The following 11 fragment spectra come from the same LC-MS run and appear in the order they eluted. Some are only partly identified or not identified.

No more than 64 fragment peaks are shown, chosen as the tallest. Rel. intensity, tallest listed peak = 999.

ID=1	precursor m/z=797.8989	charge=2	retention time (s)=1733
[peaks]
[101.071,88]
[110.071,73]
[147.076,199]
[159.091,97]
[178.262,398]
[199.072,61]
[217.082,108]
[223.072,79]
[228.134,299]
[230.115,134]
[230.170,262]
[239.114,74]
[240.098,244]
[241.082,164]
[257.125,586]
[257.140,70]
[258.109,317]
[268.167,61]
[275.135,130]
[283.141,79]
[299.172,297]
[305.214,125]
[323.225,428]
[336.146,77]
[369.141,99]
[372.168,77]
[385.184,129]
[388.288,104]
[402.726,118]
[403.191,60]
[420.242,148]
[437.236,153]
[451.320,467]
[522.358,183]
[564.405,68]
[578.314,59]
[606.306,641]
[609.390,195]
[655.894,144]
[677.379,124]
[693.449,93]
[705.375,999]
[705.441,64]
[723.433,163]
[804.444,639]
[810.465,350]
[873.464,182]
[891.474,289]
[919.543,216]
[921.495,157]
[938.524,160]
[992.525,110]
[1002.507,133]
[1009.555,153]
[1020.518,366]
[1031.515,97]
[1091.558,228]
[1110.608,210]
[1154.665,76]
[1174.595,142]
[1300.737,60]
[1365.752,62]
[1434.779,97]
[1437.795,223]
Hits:
1) [TMTpro]-DGEVVSEATQQQ (99%)
Error: +1.6 ppm
Assigned peaks: {"101.071": "immonium Q", "147.076": "y1", "257.125": "y2-H2O", "258.109": "y2-NH3", "275.135": "y2", "305.214": "tag ion", "385.184": "y3-H2O", "403.191": "y3", "420.242": "b1", "578.314": "a3", "606.306": "b3", "677.379": "a4", "705.375": "b4", "804.444": "b5", "873.464": "b6-H2O", "891.474": "b6", "992.525": "a7", "1002.507": "b7-H2O", "1020.518": "b7", "1091.558": "b8", "1174.595": "b9-H2O"}

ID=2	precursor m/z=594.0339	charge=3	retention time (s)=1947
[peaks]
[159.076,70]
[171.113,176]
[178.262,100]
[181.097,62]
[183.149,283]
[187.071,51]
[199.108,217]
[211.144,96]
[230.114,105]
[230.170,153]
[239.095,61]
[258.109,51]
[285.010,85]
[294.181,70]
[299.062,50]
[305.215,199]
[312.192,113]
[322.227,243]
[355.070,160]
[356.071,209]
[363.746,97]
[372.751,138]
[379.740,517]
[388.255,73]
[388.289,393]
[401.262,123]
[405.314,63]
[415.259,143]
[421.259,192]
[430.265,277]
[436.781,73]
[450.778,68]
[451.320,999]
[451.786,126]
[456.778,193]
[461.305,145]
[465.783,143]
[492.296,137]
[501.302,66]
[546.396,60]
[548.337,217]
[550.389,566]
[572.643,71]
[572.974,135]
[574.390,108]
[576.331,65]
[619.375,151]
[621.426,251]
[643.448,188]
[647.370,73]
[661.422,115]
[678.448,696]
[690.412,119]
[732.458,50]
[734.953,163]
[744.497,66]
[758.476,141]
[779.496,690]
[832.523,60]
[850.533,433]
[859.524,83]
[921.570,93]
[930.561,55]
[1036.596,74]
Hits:
1) TPIK[TMTpro]DAATGAVK[TMTpro] (99%)
Error: +2.7 ppm
Assigned peaks: {"159.076": "internal TG", "171.113": "a2", "181.097": "b2-H2O", "183.149": "internal PI-CO", "187.071": "internal DA", "199.108": "b2", "211.144": "internal PI", "230.114": "internal ATG", "258.109": "internal DAA", "294.181": "b3-H2O", "305.215": "tag ion", "312.192": "b3", "363.746": "b4-H2O²⁺", "372.751": "b4²⁺", "421.259": "b5-H2O²⁺", "430.265": "b5²⁺", "451.320": "y1", "456.778": "b6-H2O²⁺", "465.783": "b6²⁺", "492.296": "b7-H2O²⁺", "501.302": "b7²⁺", "546.396": "internal IK[TMTpro]", "548.337": "internal K[TMTpro]D", "550.389": "y2", "619.375": "internal K[TMTpro]DA", "621.426": "y3", "643.448": "internal PIK[TMTpro]", "661.422": "y4-NH3", "678.448": "y4", "690.412": "internal K[TMTpro]DAA", "732.458": "internal IK[TMTpro]DA", "734.953": "y9²⁺", "744.497": "b4", "758.476": "internal PIK[TMTpro]D", "779.496": "y5", "832.523": "y6-H2O", "850.533": "y6", "859.524": "b5", "921.570": "y7", "930.561": "b6", "1036.596": "y8"}

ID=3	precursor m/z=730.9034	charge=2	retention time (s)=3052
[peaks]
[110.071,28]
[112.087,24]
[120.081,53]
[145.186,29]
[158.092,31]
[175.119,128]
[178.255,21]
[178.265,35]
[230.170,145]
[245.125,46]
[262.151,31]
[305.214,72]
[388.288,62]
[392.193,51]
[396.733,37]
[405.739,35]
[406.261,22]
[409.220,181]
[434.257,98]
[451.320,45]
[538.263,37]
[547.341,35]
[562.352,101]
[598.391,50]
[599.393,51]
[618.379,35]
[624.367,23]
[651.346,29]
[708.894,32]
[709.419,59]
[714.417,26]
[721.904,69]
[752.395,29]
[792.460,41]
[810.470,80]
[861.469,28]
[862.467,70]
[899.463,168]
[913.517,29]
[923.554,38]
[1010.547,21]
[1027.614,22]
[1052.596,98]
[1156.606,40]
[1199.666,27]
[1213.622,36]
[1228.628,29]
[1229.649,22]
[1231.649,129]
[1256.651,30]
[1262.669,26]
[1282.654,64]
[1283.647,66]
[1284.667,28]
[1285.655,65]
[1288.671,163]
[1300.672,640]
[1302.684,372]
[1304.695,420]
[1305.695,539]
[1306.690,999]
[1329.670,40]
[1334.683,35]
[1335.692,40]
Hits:
1) [TMTpro]-KEFTLEFSR (60%)
2) K[TMTpro]EFTLEFSR (30%)
The peaks do not settle the modification site.
Assigned peaks (first sequence): {"112.087": "immonium R-NH3", "120.081": "immonium F", "158.092": "y1-NH3", "175.119": "y1", "245.125": "y2-NH3", "262.151": "y2", "305.214": "tag ion", "392.193": "y3-NH3", "396.733": "b4-H2O²⁺", "405.739": "b4²⁺", "409.220": "y3", "538.263": "y4", "562.352": "b2", "651.346": "y5", "709.419": "b3", "721.904": "p-H2O²⁺", "752.395": "y6", "792.460": "b4-H2O", "810.470": "b4", "899.463": "y7", "923.554": "b5", "1052.596": "b6", "1199.666": "b7"}

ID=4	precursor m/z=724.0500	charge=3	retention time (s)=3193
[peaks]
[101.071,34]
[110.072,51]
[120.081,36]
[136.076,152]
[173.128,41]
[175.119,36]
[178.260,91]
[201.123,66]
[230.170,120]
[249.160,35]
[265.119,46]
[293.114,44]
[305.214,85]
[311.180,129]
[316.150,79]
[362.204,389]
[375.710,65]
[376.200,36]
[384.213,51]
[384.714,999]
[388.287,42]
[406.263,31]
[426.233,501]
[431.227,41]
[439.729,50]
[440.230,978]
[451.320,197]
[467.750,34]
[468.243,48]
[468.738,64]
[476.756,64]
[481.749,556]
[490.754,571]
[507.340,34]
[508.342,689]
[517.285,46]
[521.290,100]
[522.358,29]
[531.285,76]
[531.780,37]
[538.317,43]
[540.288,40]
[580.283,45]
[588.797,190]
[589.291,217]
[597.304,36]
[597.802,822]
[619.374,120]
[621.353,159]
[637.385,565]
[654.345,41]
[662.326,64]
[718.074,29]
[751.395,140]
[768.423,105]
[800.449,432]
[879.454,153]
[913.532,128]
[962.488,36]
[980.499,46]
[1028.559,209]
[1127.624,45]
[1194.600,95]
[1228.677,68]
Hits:
1) [TMTpro]-M[Oxidation]SALEQVDHWSNK[TMTpro] selected as M+1 (30%)
Assigned peaks: {"101.071": "immonium Q", "110.072": "immonium H", "305.214": "tag ion", "451.320": "y1", "962.488": "b6-H2O", "980.499": "b6", "1194.600": "b8"}

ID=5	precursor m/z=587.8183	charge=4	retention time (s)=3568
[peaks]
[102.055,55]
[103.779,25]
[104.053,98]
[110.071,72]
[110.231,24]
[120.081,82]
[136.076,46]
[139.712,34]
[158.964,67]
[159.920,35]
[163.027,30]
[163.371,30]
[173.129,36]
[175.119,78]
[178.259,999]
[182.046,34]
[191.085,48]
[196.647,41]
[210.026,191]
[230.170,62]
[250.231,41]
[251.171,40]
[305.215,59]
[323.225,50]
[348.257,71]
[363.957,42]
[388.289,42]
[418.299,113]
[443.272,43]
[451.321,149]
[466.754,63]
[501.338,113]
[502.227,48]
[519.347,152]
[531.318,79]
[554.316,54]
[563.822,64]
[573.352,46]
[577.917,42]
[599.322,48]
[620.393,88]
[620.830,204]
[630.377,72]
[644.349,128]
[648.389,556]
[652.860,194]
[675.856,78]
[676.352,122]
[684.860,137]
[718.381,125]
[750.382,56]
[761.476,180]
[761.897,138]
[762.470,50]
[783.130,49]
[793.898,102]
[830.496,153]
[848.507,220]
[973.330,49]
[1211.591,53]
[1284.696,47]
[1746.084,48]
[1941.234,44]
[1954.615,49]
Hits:
1) [TMTpro]-LTELSMQDEELM[Oxidation]K[TMTpro]R selected as M+1 (99%)
Assigned peaks: {"102.055": "immonium E", "104.053": "immonium M", "175.119": "y1", "305.215": "tag ion", "418.299": "b1", "501.338": "b2-H2O", "519.347": "b2", "554.316": "y6-H2O²⁺", "620.393": "a3", "620.830": "y7²⁺", "630.377": "b3-H2O", "648.389": "b3", "652.860": "y8-CH4SO²⁺", "675.856": "y8-H2O²⁺", "676.352": "y8-NH3²⁺", "684.860": "y8²⁺", "718.381": "y9-CH4SO²⁺", "750.382": "y9²⁺", "761.476": "b4", "761.897": "y10-CH4SO²⁺", "793.898": "y10²⁺", "830.496": "b5-H2O", "848.507": "b5"}

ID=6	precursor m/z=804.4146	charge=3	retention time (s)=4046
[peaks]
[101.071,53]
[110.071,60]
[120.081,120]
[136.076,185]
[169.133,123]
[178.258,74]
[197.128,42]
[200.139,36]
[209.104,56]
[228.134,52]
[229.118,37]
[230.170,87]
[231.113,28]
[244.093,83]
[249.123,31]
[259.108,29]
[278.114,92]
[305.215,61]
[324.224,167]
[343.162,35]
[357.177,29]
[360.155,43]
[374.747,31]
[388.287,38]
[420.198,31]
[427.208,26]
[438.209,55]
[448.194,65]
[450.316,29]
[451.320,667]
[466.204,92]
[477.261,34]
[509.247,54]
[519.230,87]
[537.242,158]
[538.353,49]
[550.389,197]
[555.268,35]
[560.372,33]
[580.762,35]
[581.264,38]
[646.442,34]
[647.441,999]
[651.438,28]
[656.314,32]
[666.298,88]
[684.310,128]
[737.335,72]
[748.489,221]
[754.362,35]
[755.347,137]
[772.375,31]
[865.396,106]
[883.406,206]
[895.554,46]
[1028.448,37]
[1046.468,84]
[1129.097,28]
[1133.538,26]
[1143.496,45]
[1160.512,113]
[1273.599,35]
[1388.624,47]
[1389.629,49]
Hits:
1) EGAAHAFAQYNLDQFTPVK[TMTpro] (99%)
Error: -0.9 ppm
Assigned peaks: {"101.071": "immonium Q", "110.071": "immonium H", "120.081": "immonium F", "136.076": "immonium Y", "169.133": "internal PV-CO", "197.128": "internal PV", "200.139": "internal NL-CO", "209.104": "internal AH", "228.134": "internal NL", "229.118": "internal LD", "231.113": "internal FT-H2O", "244.093": "internal DQ", "249.123": "internal FT", "278.114": "internal YN", "305.215": "tag ion", "324.224": "y3²⁺", "343.162": "internal NLD", "357.177": "internal LDQ", "374.747": "y4²⁺", "427.208": "internal AHAF", "438.209": "a5", "448.194": "b5-H2O", "451.320": "y1", "466.204": "b5", "509.247": "a6", "519.230": "b6-H2O", "537.242": "b6", "550.389": "y2", "580.762": "b11²⁺", "581.264": "b11²⁺ M+1", "647.441": "y3", "656.314": "a7", "666.298": "b7-H2O", "684.310": "b7", "737.335": "b8-H2O", "748.489": "y4", "755.347": "b8", "865.396": "b9-H2O", "883.406": "b9", "895.554": "y5", "1046.468": "b10", "1160.512": "b11", "1273.599": "b12", "1388.624": "b13", "1389.629": "b13 M+1"}

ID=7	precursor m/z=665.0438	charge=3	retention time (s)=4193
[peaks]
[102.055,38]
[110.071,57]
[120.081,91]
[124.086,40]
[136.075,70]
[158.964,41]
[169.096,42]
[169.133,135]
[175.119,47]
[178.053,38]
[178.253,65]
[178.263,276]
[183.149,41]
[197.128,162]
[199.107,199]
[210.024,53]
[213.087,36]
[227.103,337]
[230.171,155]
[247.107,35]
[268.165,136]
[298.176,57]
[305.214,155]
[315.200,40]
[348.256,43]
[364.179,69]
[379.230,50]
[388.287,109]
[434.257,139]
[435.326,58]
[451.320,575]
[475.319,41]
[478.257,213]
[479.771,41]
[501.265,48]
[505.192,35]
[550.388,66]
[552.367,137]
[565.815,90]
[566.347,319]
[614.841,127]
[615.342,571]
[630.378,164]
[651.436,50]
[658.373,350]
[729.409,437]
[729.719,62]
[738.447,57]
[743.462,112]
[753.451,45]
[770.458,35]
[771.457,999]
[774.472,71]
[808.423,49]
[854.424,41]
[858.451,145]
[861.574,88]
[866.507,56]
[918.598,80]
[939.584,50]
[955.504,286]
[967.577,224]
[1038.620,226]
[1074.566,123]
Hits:
1) [TMTpro]-EE[Dehydrated]IIPVAPEYDK[TMTpro] (85%)
Error: +1.5 ppm
Assigned peaks: {"102.055": "immonium E", "136.075": "immonium Y", "169.096": "internal AP", "169.133": "internal PV-CO", "197.128": "internal PV", "199.107": "internal PE-CO", "227.103": "internal PE", "268.165": "internal PVA", "305.214": "tag ion", "434.257": "b1", "451.320": "y1", "478.257": "y5²⁺", "505.192": "internal PEYD", "566.347": "y2", "630.378": "a3", "658.373": "b3", "729.409": "y3", "743.462": "a4", "753.451": "b4-H2O", "771.457": "b4", "858.451": "y4", "939.584": "a6", "955.504": "y5", "967.577": "b6", "1038.620": "b7"}

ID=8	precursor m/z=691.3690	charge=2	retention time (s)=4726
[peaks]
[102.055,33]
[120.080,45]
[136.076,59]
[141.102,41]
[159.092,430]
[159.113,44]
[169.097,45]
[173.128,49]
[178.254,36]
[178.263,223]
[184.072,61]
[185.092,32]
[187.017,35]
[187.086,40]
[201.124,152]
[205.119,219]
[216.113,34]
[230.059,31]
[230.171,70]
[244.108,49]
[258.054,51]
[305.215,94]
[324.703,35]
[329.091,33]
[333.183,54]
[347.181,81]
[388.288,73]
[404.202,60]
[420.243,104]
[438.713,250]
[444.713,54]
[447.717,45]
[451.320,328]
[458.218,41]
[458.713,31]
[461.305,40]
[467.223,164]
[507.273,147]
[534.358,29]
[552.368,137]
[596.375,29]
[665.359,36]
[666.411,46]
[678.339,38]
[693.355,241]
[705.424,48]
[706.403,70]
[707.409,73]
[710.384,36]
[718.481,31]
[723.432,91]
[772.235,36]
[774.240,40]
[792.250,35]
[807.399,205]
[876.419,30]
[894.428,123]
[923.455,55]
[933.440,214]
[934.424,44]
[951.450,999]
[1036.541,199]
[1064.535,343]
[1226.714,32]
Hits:
1) [TMTpro]-DSWNSGIISV (99%)
Error: +1.8 ppm
Assigned peaks: {"159.092": "immonium W", "173.128": "internal IS-CO", "201.124": "internal IS", "205.119": "y2", "305.215": "tag ion", "420.243": "b1", "507.273": "b2", "665.359": "a3", "693.355": "b3", "807.399": "b4", "876.419": "b5-H2O", "894.428": "b5", "923.455": "a6", "933.440": "b6-H2O", "934.424": "b6-NH3", "951.450": "b6", "1036.541": "a7", "1064.535": "b7"}

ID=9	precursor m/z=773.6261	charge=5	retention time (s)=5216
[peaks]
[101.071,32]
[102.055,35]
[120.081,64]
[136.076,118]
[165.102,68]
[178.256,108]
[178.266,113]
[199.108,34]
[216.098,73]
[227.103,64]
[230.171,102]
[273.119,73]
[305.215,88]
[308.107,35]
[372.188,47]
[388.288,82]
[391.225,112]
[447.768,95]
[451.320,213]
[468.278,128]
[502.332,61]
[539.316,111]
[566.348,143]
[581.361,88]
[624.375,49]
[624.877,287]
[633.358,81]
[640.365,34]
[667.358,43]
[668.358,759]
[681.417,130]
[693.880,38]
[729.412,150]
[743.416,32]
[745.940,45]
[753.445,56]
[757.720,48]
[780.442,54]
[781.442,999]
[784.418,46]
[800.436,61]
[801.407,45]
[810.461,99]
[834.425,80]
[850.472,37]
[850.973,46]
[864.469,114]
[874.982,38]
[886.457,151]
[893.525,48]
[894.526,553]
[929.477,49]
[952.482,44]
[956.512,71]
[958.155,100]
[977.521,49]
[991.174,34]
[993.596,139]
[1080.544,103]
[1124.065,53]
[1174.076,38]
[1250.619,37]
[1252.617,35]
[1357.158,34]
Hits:
1) [TMTpro]-FSELIVNN[Deamidated]ATEELLVK[TMTpro]GLSNAC[Carbamidomethyl]ALLPDPAR (25%)
2) [TMTpro]-FSELIVNNATEELLVK[TMTpro]GLSN[Deamidated]AC[Carbamidomethyl]ALLPDPAR (15%)
3) [TMTpro]-FSELIVN[Deamidated]NATEELLVK[TMTpro]GLSNAC[Carbamidomethyl]ALLPDPAR (15%)
Assigned peaks (first sequence): {"102.055": "immonium E", "120.081": "immonium F", "273.119": "internal SNA", "305.215": "tag ion", "372.188": "internal GLSN", "539.316": "b2", "640.365": "a3", "668.358": "b3", "753.445": "a4", "781.442": "b4", "894.526": "b5", "993.596": "b6"}

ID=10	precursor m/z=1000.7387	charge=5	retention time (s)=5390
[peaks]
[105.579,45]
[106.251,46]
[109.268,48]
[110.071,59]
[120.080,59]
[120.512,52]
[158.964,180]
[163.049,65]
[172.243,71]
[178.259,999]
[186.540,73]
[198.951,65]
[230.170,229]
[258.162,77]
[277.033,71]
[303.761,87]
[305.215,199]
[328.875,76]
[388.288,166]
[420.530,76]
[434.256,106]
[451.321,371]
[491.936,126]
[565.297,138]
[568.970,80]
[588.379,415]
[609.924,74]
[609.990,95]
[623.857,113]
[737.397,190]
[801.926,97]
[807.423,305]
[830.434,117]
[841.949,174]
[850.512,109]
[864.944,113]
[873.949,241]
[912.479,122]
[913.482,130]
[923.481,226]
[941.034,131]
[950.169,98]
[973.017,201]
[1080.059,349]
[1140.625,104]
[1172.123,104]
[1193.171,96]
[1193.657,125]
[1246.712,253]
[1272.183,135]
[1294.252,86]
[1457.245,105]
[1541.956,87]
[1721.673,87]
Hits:
1) [TMTpro]-EMIESM[Oxidation]K[TMTpro]EGSVVVDLAAEAGGNFETTK[TMTpro]PGELYVHK[TMTpro] selected as M+1 (80%)
2) [TMTpro]-EMIESM[Oxidation]K[TMTpro]EGSVVVDLAAEAGGN[Deamidated]FETTK[TMTpro]PGELYVHK[TMTpro] (15%)
Deamidation and a 13C precursor both add about 1 Da.
Assigned peaks (first sequence): {"110.071": "immonium H", "120.080": "immonium F", "305.215": "tag ion", "434.256": "b1", "451.321": "y1", "565.297": "b2", "588.379": "y2", "623.857": "y8²⁺", "737.397": "b7²⁺", "801.926": "b8²⁺", "807.423": "b4", "830.434": "b9²⁺", "850.512": "y4", "864.944": "b10-H2O²⁺", "873.949": "b10²⁺", "923.481": "b11²⁺", "973.017": "b12²⁺", "1080.059": "b14²⁺", "1172.123": "b16²⁺", "1193.171": "y16²⁺", "1246.712": "y8", "1272.183": "b18²⁺"}

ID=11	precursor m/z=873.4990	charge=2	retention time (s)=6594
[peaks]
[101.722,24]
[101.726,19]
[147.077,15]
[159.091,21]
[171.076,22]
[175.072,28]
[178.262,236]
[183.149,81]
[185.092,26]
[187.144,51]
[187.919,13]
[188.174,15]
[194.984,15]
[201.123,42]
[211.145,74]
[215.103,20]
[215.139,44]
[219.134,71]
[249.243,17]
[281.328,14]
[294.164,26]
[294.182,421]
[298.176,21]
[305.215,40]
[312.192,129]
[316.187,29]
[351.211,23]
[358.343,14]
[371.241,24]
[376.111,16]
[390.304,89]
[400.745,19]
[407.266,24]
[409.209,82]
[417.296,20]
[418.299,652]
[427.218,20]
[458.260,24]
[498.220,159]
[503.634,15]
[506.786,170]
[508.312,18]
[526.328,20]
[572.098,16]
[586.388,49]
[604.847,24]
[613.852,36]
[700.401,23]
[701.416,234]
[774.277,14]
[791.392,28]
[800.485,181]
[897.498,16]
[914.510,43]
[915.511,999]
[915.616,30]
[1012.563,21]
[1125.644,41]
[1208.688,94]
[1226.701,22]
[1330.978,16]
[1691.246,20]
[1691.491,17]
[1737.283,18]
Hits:
1) [TMTpro]-IPADVDPLTITSSL (99%)
Error: +2.9 ppm
Assigned peaks: {"147.077": "internal SS-CO", "175.072": "internal SS", "183.149": "internal PL-CO", "187.144": "internal LT-CO", "201.123": "y2-H2O", "211.145": "internal PL", "215.103": "internal DV", "215.139": "internal LT", "219.134": "y2", "294.182": "internal PLT-H2O", "298.176": "internal TIT-H2O", "305.215": "tag ion", "312.192": "internal PLT", "316.187": "internal TIT", "390.304": "a1", "418.299": "b1", "427.218": "internal DPLT", "498.220": "internal PADVD", "586.388": "b3", "701.416": "b4", "800.485": "b5", "897.498": "b6-H2O", "915.511": "b6", "1012.563": "b7", "1125.644": "b8", "1208.688": "b9-H2O", "1226.701": "b9"}

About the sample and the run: The biological material was derived from Mus musculus. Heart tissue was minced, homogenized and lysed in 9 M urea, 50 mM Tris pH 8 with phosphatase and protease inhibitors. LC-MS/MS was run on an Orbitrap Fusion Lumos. Experimental condition: material: heart. The protease here was trypsin. Peptides were fragmented with HCD and the spectra were recorded on Orbitrap Fusion Lumos.